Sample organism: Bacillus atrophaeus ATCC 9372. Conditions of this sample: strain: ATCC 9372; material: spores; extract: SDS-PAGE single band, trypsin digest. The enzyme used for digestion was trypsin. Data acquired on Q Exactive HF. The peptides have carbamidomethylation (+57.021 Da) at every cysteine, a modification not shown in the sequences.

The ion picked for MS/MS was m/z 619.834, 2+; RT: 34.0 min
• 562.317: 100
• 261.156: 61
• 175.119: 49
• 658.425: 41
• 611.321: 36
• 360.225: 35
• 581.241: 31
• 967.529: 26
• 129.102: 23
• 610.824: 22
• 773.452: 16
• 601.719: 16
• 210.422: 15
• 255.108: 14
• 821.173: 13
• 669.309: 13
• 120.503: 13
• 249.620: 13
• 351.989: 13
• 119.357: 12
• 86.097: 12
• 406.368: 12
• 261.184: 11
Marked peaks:
562.317  y10^2
175.119  y1
658.425  y6
611.321  p-17^2
581.241  b5
967.529  y9
610.824  p-18^2
773.452  y7
255.108  b2-17
86.097  Imm-L/I
What it could be:
- DRGHDVTAIVR [confident, 99%]
Chemical formula: C51H87N19O17
Theoretical neutral mass: 1237.6527 Da
Bonds covered: 5 of 10
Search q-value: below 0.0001
Source protein: Oxidoreductase (BATR1942_16265, A0ABM5M227)
Location: 22-32
Neutral mass: 1237.653 Da
Stretches of unproven order: G3-H4, V6-V10